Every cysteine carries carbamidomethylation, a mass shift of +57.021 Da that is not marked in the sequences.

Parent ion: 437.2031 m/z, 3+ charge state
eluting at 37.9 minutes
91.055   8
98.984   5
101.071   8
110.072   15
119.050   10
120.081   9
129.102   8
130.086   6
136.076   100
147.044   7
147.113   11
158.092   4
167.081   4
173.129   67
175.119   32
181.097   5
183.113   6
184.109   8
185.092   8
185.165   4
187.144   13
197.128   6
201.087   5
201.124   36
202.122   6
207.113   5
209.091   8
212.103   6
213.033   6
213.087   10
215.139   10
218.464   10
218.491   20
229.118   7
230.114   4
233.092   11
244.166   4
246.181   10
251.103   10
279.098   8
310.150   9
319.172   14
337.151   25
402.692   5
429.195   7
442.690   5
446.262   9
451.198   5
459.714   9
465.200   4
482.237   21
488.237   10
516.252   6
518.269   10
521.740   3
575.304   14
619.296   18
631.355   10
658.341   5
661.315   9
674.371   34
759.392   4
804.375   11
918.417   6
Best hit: YDLNGQHYGSR, secure, 99%
Calculated mass: 1308.5847 Da
Backbone bonds with an ion: 7 of 10
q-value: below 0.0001
What each peak is:
m/z 175.119: y1 +R
m/z 319.172: y3 +GS
m/z 482.237: y4 +Y
m/z 619.296: y5 +H
m/z 310.150: y5++
m/z 804.375: y7 +GQ
m/z 402.692: y7++
m/z 918.417: y8 +N
m/z 459.714: y8++
m/z 516.252: y9++ +L
m/z 279.098: b2 +YD
m/z 158.092: y1-NH3
m/z 451.198: y8-NH3++
m/z 251.103: a2
m/z 101.071: Q immonium
m/z 110.072: H immonium
m/z 136.076: Y immonium

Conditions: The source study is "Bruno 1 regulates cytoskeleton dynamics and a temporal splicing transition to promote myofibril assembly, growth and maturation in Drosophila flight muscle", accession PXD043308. Taxon: Drosophila melanogaster. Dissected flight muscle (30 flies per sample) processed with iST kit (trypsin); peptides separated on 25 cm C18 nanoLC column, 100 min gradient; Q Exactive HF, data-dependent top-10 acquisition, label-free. Recorded for this sample: material: flight muscle. Proteins were digested with trypsin. The spectra come from Q Exactive HF, and fragmentation was by HCD.